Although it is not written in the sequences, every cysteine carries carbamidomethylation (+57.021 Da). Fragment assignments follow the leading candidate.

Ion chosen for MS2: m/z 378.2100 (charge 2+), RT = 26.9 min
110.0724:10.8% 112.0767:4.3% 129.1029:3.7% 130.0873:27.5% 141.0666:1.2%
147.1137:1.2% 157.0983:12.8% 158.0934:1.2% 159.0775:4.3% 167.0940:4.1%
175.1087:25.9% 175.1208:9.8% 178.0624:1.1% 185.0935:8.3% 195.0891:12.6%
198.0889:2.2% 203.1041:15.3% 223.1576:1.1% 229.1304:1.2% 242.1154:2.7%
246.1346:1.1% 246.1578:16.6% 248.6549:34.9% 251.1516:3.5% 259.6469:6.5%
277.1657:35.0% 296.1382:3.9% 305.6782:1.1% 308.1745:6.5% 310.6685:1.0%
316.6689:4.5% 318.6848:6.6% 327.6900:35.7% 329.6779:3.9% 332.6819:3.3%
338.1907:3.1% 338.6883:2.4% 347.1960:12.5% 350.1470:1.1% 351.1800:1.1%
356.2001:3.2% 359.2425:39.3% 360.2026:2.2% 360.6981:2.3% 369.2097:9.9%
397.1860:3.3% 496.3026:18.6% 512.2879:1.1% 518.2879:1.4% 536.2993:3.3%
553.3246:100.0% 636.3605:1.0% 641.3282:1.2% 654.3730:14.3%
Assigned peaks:
ion	m/z
y1	175.1208
y2	246.1578
y3	359.2425
y4	496.3026
y4++	248.6549
y5	553.3246
y5++	277.1657
y6	654.3730
y6++	327.6900
b2	203.1041
b4	397.1860
y1-NH3	158.0934
y2-NH3	229.1304
y5-NH3	536.2993
y6-H2O	636.3605
y6-H2O++	318.6848
b2-H2O	185.0935
b3-H2O	242.1154
a2	175.1087
precursor-H2O++	369.2097
int(TG-H2O)	141.0666
int(TG)	159.0775
int(GH-CO)	167.0940
int(GH)	195.0891
int(HL-CO)	223.1576
int(HL)	251.1516
int(TGH)	296.1382
int(GHL)	308.1745
Imm-H	110.0724
Best candidate: TTGHLAR (90%)
Chemical formula: C31H54N12O10; Theoretical neutral mass: 754.4086 Da; Mass error: -4.1 ppm; Protein match: Ras and Rab interactor 1 (RIN1, Q13671); Location: 21-27; Species: Homo sapiens; Neutral mass: 754.405 Da; Order not fixed by the main ion series: none

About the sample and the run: Species sampled: Homo sapiens. Note that fragmentation was by HCD.